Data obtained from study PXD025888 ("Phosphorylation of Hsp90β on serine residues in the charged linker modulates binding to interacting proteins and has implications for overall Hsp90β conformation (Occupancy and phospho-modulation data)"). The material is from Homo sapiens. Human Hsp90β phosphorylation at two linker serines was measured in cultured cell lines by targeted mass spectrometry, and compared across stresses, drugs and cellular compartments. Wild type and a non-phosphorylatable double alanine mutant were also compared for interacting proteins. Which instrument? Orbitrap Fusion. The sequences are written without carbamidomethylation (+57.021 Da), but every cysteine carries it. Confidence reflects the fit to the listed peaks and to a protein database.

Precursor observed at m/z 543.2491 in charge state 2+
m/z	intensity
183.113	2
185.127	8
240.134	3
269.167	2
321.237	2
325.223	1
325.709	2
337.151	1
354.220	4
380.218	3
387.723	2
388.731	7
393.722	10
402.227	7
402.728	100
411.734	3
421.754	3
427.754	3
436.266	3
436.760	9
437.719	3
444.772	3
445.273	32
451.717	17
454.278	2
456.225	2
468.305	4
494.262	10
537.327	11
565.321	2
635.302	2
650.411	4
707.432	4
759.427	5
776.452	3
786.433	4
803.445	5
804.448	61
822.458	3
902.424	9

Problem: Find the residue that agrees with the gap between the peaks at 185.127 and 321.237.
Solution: They sit 136.110 apart, and that matches lysine (K) with a heavy SILAC label (residue mass 136.109).

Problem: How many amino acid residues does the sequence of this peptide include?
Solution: Its length is 8 residues.

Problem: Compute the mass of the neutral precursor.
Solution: 1084.484 Da, i.e. (m/z − 1.00728) × 2.

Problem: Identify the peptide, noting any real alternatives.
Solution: {"LS(ph)GLS(ph)FK(+8)R(+10)": "confident"}

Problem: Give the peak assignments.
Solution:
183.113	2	b2-H3PO4
185.127	8	y1
240.134	3	b3-H3PO4
269.167	2	y4-H3PO4^2
321.237	2	y2
325.223	1	unknown
325.709	2	y5-H3PO4^2
337.151	1	unknown
354.220	4	y6-H3PO4^2
380.218	3	unknown
387.723	2	unknown
388.731	7	unknown
393.722	10	unknown
402.227	7	unknown
402.728	100	unknown
411.734	3	unknown
421.754	3	unknown
427.754	3	unknown
436.266	3	unknown
436.760	9	unknown
437.719	3	y7-H3PO4^2
444.772	3	unknown
445.273	32	unknown
451.717	17	unknown
454.278	2	unknown
456.225	2	unknown
468.305	4	y3
494.262	10	precursor-H3PO4^2
537.327	11	y4-H3PO4
565.321	2	unknown
635.302	2	y4
650.411	4	y5-H3PO4
707.432	4	y6-H3PO4
759.427	5	unknown
776.452	3	unknown
786.433	4	unknown
803.445	5	unknown
804.448	61	unknown
822.458	3	unknown
902.424	9	unknown

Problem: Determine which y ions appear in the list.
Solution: y1, y2, y3 and y4.

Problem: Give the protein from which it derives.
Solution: MARCKS-related protein (MARCKSL1, P49006), residues 100 to 107.

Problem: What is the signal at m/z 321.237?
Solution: The m/z 321.237 peak is y2, meaning the last 2 residues (KR), charge 1+.